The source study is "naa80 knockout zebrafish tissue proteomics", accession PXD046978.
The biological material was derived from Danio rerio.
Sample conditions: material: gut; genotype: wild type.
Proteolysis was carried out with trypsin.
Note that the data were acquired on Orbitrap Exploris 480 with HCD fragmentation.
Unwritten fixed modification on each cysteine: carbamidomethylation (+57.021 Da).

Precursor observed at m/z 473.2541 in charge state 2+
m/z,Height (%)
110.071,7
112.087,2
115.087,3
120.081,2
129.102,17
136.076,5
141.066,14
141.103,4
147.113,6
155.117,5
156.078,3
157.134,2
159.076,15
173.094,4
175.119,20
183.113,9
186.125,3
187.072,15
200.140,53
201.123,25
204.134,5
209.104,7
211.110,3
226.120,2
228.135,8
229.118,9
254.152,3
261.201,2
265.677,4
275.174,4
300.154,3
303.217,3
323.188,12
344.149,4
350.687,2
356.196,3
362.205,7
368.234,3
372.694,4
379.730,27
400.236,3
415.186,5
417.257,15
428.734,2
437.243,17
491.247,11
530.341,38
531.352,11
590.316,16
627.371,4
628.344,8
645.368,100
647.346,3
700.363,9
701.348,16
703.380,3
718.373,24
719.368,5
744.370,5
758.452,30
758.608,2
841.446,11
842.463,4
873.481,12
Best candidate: NIQVESAGK
P(correct): 0.99
Mods: none
Theoretical neutral mass: 944.4927 Da
Error: +1.0 ppm
Matched intensity: 28%
Source protein: Microsomal triglyceride transfer protein large subunit (mttp, A0A0R4IVV0)
Organism: Danio rerio
Precursor neutral mass: 944.494 Da
Peak annotations: 129.10 [y1-H2O], 147.11 [y1], 173.09 [y4-NH3++], 186.13 [y2-H2O], 200.14 [a2], 204.13 [y2], 211.11 [b2-NH3], 228.14 [b2], 275.17 [y3], 350.69 [y7-H2O++], 356.20 [b3], 362.21 [y4], 491.25 [y5], 590.32 [y6], 700.36 [y7-H2O], 701.35 [y7-NH3], 718.37 [y7]